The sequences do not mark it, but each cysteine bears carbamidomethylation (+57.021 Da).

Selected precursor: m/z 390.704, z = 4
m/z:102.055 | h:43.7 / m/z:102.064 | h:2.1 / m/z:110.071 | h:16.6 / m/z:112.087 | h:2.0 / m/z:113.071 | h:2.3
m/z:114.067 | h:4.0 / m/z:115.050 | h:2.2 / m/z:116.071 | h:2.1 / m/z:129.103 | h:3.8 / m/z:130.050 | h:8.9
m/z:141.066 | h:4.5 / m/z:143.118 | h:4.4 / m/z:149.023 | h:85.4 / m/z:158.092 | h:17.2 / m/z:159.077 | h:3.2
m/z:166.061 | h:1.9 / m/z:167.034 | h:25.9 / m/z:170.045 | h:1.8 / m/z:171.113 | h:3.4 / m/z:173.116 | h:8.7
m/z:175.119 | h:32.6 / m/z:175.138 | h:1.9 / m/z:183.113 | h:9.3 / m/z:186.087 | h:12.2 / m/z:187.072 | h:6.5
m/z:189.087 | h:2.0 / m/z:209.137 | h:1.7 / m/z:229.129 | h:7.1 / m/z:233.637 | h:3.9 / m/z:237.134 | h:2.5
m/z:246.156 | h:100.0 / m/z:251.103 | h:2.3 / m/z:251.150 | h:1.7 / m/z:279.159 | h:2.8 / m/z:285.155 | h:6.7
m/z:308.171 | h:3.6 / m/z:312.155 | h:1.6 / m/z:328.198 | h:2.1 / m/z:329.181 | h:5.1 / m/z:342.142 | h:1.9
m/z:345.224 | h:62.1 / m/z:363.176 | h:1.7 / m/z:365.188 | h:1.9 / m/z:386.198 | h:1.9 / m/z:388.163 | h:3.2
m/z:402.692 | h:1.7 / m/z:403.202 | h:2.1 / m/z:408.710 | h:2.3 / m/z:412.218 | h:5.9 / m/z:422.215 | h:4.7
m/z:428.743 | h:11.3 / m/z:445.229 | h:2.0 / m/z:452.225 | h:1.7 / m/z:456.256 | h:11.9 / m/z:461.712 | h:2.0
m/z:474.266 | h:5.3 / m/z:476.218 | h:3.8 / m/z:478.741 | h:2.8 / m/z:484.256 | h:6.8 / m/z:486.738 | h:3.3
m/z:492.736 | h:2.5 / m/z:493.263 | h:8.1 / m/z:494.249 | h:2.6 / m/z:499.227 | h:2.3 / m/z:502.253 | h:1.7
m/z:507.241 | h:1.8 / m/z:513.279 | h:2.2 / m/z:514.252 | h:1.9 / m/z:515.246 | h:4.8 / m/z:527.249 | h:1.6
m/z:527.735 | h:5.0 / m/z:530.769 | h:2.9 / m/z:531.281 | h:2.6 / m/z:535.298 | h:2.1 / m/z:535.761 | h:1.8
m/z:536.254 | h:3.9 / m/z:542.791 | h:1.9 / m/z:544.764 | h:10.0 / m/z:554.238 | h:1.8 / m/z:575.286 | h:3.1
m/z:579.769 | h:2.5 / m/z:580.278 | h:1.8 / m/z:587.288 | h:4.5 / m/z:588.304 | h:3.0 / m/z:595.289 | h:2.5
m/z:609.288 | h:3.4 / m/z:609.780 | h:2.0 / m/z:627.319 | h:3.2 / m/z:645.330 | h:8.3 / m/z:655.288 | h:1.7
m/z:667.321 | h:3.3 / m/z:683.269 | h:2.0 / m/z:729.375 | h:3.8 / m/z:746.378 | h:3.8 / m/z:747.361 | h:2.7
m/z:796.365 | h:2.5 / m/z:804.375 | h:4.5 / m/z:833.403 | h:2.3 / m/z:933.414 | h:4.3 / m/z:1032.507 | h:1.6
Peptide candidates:
1) KAEM(ox)VELRPSGGNR - 0.99
Modified residues: oxidation on M4
Formula: C63H110N22O22S
Monoisotopic mass: 1558.7886 Da
Cleavages seen: 7 of 13
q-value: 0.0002
Observed mass: 1558.787 Da
Assignments: 102.055 -> imm(E) | 112.087 -> imm(R-NH3) | 158.092 -> y1-NH3 | 175.119 -> y1 | 183.113 -> b2-NH3 | 312.155 -> b3-NH3 | 329.181 -> b3 | 386.198 -> parent-H2O 4+ | 403.202 -> y4 | 412.218 -> b4-CH4SO | 428.743 -> y8 2+ | 476.218 -> b4 | 484.256 -> y9-H2O 2+ | 493.263 -> y9 2+ | 542.791 -> y10 2+ | 575.286 -> b5 | 587.288 -> y6 | 627.319 -> b12-H2O 2+
Looks chimeric with: NAVHIGHSTGGGEVAR/4 at m/z 391.20, with 186.087 -> b2 | 246.156 -> y2 | 285.155 -> b3 | 345.224 -> y3 | 422.215 -> b4 | 474.266 -> y4 | 535.298 -> b5 | 645.330 -> y7 | 729.375 -> b7 | 746.378 -> y8

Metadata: The proteins were cleaved with trypsin. Note that the data were acquired on Orbitrap Exploris 480 with HCD fragmentation.